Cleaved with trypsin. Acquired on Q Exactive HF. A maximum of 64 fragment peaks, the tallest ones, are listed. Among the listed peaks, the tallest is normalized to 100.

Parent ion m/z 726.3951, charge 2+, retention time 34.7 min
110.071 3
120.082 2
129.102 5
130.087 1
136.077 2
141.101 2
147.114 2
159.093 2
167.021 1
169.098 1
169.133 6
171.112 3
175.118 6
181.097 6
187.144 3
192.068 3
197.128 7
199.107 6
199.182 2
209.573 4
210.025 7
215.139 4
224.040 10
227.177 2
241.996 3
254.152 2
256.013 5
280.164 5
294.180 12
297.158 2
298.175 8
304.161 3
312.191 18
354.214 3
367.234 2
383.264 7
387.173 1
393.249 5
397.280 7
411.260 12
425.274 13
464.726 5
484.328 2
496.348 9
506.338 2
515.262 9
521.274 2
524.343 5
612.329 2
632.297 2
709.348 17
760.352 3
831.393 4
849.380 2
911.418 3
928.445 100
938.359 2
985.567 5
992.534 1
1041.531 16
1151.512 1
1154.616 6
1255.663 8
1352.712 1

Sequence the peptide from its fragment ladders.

A neutral mass of 1450.776 Da follows from the precursor at m/z 726.3951 with charge 2+.

y ladder (C-terminus first), start = water + proton (19.018):
y1 175.118: +156.100 = R
y2 304.161: +129.043 = E
y? 632.297: +328.136 = an unresolved gap
y? 760.352: +128.055 = Q
y? 831.393: +71.041 = A
y? 928.445: +97.052 = P
y? 1041.531: +113.086 = L/I
y? 1154.616: +113.085 = L/I
y? 1255.663: +101.047 = T
y? 1352.712: +97.049 = P
Delta mass, final y ion to intact peptide (MH+): 99.07 = V

Series: b; read from: N-terminus; start: a proton (1.007):
b2 197.128: +196.121 = possibly P + V (order not shown)
b3 298.175: +101.047 = T
b4 411.260: +113.085 = L/I
b5 524.343: +113.083 = L/I

Result: VPTLLPAQ<gap 328.136>ER, incomplete where a mass is shown. I and L are not distinguished.

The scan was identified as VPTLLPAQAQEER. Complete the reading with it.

Gap 328.136 -> AQE (328.138)
Calculated mass 1450.778 Da; observed 1450.776 Da.

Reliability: 99%
Matched peaks: y8 = 928.445; PTL internal = 312.191; y9 = 1041.531; PTLL internal = 425.274; PTL-H2O internal = 294.180; b4 = 411.260; a5 = 496.348; b3 = 298.175; y11 = 1255.663; a4 = 383.264; b2 = 197.128; y1 = 175.118; PT internal = 199.107; PT-H2O internal = 181.097; a2 = 169.133; y10 = 1154.616; y8²⁺ = 464.726; b4-H2O = 393.249; b5 = 524.343; b3-H2O = 280.164; TL internal = 215.139; y7 = 831.393; y2 = 304.161; PT-CO internal = 171.112; y8-NH3 = 911.418; y6 = 760.352; TL-CO internal = 187.144; y5 = 632.297; PA-CO internal = 141.101; y9²⁺ = 521.274; PA internal = 169.098; y12 = 1352.712